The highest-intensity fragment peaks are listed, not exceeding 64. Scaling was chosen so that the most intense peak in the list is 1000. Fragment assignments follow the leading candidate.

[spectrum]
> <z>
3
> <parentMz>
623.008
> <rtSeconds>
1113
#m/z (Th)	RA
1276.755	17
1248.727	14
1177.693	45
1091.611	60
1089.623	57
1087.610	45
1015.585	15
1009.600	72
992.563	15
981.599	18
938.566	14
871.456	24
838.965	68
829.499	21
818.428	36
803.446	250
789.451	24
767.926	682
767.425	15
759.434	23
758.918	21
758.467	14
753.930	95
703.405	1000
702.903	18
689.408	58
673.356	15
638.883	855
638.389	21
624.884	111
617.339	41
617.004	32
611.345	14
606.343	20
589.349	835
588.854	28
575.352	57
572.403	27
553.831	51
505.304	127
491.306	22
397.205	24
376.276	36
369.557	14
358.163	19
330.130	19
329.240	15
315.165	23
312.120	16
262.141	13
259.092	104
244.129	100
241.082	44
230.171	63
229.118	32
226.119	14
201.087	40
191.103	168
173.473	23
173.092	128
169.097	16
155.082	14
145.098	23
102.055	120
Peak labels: 191.103 -> y2, 262.141 -> y3, 938.566 -> b7, 1009.600 -> b8, 505.304 -> b8^2+, 553.831 -> b9^2+, 1177.693 -> b10, 589.349 -> b10^2+, 1276.755 -> b11, 638.883 -> b11^2+, 703.405 -> b12^2+, 767.926 -> b13^2+, 803.446 -> b14^2+, 838.965 -> b15^2+, 173.092 -> y2-H2O, 244.129 -> y3-H2O, 315.165 -> y4-H2O, 1089.623 -> b9-NH3, 758.918 -> b13-H2O^2+, 981.599 -> a8, 617.004 -> precursor-H2O^3+, 617.339 -> precursor-NH3^3+, 169.097 -> PA internal, 201.087 -> EA internal, 229.118 -> VE internal, 241.082 -> EE-H2O internal, 259.092 -> EE internal, 312.120 -> EEA-H2O internal, 330.130 -> EEA internal, 358.163 -> VEE internal, 102.055 -> imm(E), 230.171 -> tag ion
Leading candidate: (tmt)-IERPAAAAPAVEEAATA
Reliability: 99%
Runners-up: none found
PTMs: a TMT 6/10/11-plex tag on the N-terminus
Formula: C78[13C]4H136N21[15N]O27
Monoisotopic mass: 1866.0050 Da
Share of listed intensity explained: 84%
Bond coverage: 9 of 16
Residues whose order the peaks leave open: I1-A7, T16-A17

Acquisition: Source species: Chlamydomonas reinhardtii. The sample: material: extracellular vesicles from culture medium. Proteins were proteolysed with trypsin. Acquisition details: instrument Orbitrap Fusion, fragmentation HCD.